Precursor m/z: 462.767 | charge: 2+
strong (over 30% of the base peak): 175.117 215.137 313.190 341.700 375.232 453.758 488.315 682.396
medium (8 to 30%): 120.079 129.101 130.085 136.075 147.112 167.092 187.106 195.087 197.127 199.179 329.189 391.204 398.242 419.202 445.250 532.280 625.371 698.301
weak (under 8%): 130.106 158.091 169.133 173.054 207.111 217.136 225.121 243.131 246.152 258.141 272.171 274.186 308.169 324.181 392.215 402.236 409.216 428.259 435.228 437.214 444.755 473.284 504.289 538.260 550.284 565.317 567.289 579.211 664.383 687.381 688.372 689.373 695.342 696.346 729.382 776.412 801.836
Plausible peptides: {"ELGHLTVR": "99%"}
PTMs: none
Observed mass: 923.519 Da
Stretches of unproven order: none
Ions assigned: y1-NH3 (158.09) | internal GH-CO (167.09) | y1 (175.12) | internal GH (195.09) | a2 (215.14) | b2-H2O (225.12) | b2 (243.13) | y2 (274.19) | internal LGH (308.17) | y5^2 (313.19) | y6^2 (341.70) | y3 (375.23) | y7^2 (398.24) | a4 (409.22) | b4-H2O (419.20) | b4 (437.21) | precursor-H2O^2 (453.76) | y4 (488.32) | b5-H2O (532.28) | y5 (625.37) | y6-H2O (664.38) | y6 (682.40)

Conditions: Protein cleavage by trypsin. Acquisition: HCD on Orbitrap Exploris 480.